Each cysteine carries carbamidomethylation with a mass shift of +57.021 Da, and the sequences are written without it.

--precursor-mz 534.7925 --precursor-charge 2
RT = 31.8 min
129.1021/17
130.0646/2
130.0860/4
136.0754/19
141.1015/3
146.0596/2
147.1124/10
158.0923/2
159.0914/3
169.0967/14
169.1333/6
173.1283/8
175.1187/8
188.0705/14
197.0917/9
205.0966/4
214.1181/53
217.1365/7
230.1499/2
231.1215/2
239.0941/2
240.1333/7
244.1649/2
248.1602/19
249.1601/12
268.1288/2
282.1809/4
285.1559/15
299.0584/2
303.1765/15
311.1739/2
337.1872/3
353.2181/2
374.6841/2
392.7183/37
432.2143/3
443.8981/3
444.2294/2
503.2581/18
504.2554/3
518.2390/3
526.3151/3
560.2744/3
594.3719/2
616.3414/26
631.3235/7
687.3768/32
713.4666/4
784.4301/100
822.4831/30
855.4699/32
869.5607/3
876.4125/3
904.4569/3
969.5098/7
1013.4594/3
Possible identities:
* VNAPALAEQR - confident
PTMs: none | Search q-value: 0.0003 | Order not shown by the fragments: A7-E8
Fragment matches:
| m/z | ion |
|---|---|
| 141.10 | internal AP-CO |
| 158.09 | y_1-NH3 |
| 169.10 | internal AP |
| 175.12 | y_1 |
| 197.09 | b_2-NH3 |
| 214.12 | b_2 |
| 240.13 | internal APA |
| 268.13 | b_3-NH3 |
| 282.18 | internal PAL |
| 285.16 | b_3 |
| 303.18 | y_2 |
| 353.22 | internal APAL |
| 392.72 | y_7++ |
| 503.26 | y_4 |
| 616.34 | y_5 |
| 687.38 | y_6 |
| 784.43 | y_7 |
| 855.47 | y_8 |
| 969.51 | y_9 |

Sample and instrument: The peptides come from proteins digested with trypsin. MS instrument: Q Exactive | fragmentation: HCD.